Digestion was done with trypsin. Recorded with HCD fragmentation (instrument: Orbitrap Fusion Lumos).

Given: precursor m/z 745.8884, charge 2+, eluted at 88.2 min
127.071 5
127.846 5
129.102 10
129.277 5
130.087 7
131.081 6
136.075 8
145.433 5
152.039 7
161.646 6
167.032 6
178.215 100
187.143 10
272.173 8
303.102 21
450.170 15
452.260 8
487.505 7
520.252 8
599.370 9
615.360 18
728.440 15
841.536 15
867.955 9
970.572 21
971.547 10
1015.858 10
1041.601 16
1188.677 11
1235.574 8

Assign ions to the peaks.
* 272.173 = y2
* 615.360 = y4
* 728.440 = y5
* 841.536 = y6
* 970.572 = y7
* 1041.601 = y8
* 1188.677 = y9
* 303.102 = b2
* 450.170 = b3

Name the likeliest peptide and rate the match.
[Acetyl]-MEFAELIK[GG]TPR
Probability: 0.99
Competing matches: none

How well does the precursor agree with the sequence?
+1.6 ppm, based on a calculated m/z of 745.8872.

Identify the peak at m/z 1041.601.
m/z 1041.601 is assigned as y8, that is, the last 8 residues (AELIKTPR), charge 1+.

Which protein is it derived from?
Myotubularin-related protein 9 (MTMR9, Q96QG7), residues 1 to 11.